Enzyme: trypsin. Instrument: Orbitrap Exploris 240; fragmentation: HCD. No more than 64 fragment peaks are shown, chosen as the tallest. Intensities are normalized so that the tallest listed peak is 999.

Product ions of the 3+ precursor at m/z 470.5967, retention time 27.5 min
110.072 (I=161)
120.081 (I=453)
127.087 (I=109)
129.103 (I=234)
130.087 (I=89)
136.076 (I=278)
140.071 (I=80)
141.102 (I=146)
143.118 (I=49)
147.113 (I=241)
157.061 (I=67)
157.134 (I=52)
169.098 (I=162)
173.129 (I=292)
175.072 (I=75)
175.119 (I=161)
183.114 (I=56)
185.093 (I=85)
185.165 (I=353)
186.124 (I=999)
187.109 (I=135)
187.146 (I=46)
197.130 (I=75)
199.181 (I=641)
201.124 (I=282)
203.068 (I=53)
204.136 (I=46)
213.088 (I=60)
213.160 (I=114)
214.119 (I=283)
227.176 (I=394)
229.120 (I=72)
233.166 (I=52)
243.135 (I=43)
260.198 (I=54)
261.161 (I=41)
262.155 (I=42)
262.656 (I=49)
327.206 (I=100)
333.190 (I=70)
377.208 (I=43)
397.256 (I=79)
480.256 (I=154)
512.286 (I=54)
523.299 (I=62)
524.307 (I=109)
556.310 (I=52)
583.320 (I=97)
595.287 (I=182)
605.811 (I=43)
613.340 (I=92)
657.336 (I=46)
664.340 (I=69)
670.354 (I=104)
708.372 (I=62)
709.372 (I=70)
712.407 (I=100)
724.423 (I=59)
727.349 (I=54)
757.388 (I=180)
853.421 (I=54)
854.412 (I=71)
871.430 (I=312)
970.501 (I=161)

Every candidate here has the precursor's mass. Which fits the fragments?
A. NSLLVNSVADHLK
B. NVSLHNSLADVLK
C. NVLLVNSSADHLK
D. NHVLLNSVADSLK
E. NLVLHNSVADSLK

C - NVLLVNSSADHLK. Ion matches (b and y): 5 for A, 3 for B, 11 for C, 2 for D and 4 for E.

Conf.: high
What each peak is: 186.124 = a2, 871.430 = y8, 214.119 = b2, 147.113 = y1, 129.103 = y1-H2O, 757.388 = y7, 110.072 = Imm-H, 970.501 = y9, 670.354 = y6, 327.206 = b3, 583.320 = y5, 130.087 = y1-NH3, 397.256 = y3, 854.412 = y8-NH3, 853.421 = y8-H2O, 260.198 = y2, 512.286 = y4